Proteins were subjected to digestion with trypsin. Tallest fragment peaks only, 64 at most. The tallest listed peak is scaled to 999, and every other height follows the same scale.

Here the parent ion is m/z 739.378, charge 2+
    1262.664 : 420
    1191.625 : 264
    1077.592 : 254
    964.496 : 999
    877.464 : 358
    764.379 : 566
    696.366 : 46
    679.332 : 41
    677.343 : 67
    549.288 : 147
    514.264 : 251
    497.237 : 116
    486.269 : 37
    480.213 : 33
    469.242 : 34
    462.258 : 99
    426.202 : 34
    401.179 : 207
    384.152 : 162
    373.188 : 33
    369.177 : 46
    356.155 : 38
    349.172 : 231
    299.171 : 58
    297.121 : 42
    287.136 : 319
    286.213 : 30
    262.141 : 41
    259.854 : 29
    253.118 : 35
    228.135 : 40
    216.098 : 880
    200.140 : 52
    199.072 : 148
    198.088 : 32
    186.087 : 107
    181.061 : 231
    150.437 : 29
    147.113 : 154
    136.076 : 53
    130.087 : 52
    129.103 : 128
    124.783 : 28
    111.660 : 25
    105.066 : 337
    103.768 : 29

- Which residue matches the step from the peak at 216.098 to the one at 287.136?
  The gap comes to 71.038. The residue that fits is alanine (A), residue mass 71.037.

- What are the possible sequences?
  SQANLSISQSLSDK (confidence 99%)

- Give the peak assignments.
  129.103: y1-H2O, 130.087: y1-NH3, 147.113: y1, 186.087: internal-AN, 198.088: b2-H2O, 199.072: b2-NH3, 200.140: internal-NL-CO, 216.098: b2, 228.135: internal-NL, 262.141: y2, 287.136: b3, 299.171: internal-ANL, 349.172: y3, 384.152: b4-NH3, 401.179: b4, 462.258: y4, 486.269: a5, 497.237: b5-NH3, 514.264: b5, 549.288: y5, 677.343: y6, 696.366: b7-H2O, 764.379: y7, 877.464: y8, 964.496: y9, 1077.592: y10, 1191.625: y11, 1262.664: y12

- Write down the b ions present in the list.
  b2, b3, b4 and b5.

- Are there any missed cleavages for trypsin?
  No.